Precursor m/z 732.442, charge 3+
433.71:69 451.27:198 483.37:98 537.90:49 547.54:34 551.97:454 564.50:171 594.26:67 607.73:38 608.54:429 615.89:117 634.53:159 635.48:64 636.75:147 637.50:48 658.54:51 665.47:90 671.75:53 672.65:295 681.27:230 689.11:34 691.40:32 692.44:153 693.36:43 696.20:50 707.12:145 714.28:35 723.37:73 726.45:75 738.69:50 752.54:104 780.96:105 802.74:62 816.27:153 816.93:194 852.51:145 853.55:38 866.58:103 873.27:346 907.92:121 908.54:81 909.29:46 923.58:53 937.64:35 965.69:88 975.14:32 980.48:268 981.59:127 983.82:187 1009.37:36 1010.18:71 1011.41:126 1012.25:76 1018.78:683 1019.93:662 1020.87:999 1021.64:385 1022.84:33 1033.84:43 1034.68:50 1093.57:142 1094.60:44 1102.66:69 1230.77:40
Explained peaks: 433.71 = b2++, 451.27 = y1, 483.37 = b3++, 551.97 = b4++, 564.50 = y2, 608.54 = b5++, 615.89 = y9++, 636.75 = b6++, 665.47 = y10++, 672.65 = b7++, 692.44 = y4, 693.36 = y4 isotope, 752.54 = b8++, 780.96 = b9++, 816.93 = b10++, 852.51 = y5, 853.55 = y5 isotope, 866.58 = b2, 873.27 = b11++, 923.58 = y6, 937.64 = a3, 965.69 = b3, 980.48 = y7, 981.59 = y7 isotope, 1093.57 = y8, 1094.60 = y8 isotope, 1102.66 = b4, 1230.77 = y9
Top hit: (tmtpro)-K(tmtpro)EVHLGAC(cam)GALK(tmtpro)
Probability: 0.99
Molecular formula: C79[13C]21H170N20[15N]6O25S; Calculated mass: 2194.3078 Da; Explained intensity: 45%; Cleavages seen: 10 of 11; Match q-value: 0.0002; Protein's organism: Homo sapiens; Residues whose order the peaks leave open: K1-E2

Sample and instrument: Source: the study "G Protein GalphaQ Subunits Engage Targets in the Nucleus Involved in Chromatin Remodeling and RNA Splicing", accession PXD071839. This sample is of Homo sapiens origin. Sample conditions: strain: HEK293A; material: cells; extract: streptavidin pulldown of biotinylated proteins; multiplexed conditions: Galphaq(Q209L)-TurboID, Galphaq(wild type)-TurboID, TurboID-CaaX control. Digestion was done with trypsin. Peptides were fragmented with CID and the spectra were recorded on Orbitrap Fusion. Fragments were measured at unit resolution, so match them within 0.5 m/z.